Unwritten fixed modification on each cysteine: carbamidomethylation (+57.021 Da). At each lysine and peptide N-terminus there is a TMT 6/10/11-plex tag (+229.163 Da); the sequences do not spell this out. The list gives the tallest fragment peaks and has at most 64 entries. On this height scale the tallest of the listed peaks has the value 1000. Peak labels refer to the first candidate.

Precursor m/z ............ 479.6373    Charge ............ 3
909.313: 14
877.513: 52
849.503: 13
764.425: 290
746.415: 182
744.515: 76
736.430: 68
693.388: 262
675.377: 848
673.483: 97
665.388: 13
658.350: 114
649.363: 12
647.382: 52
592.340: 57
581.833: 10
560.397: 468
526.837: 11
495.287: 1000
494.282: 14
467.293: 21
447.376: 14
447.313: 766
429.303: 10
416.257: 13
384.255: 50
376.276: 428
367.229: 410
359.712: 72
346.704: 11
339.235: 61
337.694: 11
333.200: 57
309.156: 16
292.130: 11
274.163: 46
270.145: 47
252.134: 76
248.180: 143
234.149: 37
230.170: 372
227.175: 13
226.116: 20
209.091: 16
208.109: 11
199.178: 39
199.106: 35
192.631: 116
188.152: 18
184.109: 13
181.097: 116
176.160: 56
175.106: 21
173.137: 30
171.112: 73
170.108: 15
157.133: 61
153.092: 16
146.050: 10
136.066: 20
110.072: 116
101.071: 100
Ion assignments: 376.276 -> y1 +K, 447.313 -> y2 +A, 560.397 -> y3 +I, 673.483 -> y4 +I, 744.515 -> y5 +A, 367.229 -> b1 +H, 495.287 -> b2 +Q, 592.340 -> b3 +P, 693.388 -> b4 +T, 764.425 -> b5 +A, 877.513 -> b6 +I, 429.303 -> y2-H2O, 526.837 -> y8-H2O++, 675.377 -> b4-H2O, 746.415 -> b5-H2O, 339.235 -> a1, 467.293 -> a2, 736.430 -> a5, 171.112 -> int(PT-CO), 181.097 -> int(PT-H2O), 199.106 -> int(PT), 226.116 -> int(QP), 227.175 -> int(II), 252.134 -> int(PTA-H2O), 270.145 -> int(PTA), 101.071 -> Q immonium, 110.072 -> H immonium, 230.170 -> whole tag
Best hit: HQPTAIIAK - 99%
PTMs: only the fixed ones
Error: -1.1 ppm
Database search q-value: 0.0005
Source protein: Transketolase (TKT, P29401)
Residues: 233-241
Neutral mass: 1435.890 Da

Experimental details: Organism of origin: Homo sapiens. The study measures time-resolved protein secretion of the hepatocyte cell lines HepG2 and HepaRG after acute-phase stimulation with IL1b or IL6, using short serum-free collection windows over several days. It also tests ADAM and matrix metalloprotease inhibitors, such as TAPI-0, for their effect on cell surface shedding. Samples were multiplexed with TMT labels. Secretomes dried, processed by SP3, digested with trypsin/LysC, TMT-labelled, pooled, high-pH reversed-phase fractionated into 8 fractions; nanoLC C18 50 cm, DDA on Q Exactive Plus or Orbitrap Fusion Lumos. Sample conditions: material: secretome (cell culture supernatant). The proteins had been digested by trypsin.